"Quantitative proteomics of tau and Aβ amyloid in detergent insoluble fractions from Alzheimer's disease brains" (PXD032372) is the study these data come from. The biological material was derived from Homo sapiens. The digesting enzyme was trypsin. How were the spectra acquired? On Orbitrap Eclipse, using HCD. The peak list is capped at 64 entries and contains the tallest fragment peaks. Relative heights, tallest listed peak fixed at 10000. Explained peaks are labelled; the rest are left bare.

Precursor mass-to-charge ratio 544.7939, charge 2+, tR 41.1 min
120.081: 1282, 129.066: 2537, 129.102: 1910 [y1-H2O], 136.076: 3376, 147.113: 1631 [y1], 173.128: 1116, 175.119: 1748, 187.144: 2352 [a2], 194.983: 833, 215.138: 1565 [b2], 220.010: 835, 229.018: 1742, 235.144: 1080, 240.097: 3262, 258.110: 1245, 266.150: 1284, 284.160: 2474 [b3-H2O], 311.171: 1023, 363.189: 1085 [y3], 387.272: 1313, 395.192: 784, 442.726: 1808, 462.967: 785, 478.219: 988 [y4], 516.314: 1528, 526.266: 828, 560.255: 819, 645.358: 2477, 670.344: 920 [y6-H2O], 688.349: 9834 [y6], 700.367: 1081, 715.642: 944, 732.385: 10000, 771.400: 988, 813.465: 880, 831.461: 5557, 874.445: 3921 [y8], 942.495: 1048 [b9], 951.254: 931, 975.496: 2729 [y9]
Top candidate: ITSVPLDSEK
Posterior probability: 99%
Formula: C47H81N11O18
Calculated mass: 1087.5761 Da
Error: -2.6 ppm
Matched intensity: 37%
Cleavages seen: 6 of 9
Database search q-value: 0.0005
Protein: Rho GTPase-activating protein 32 (ARHGAP32, A7KAX9)
Location: 1166-1175
Organism: Homo sapiens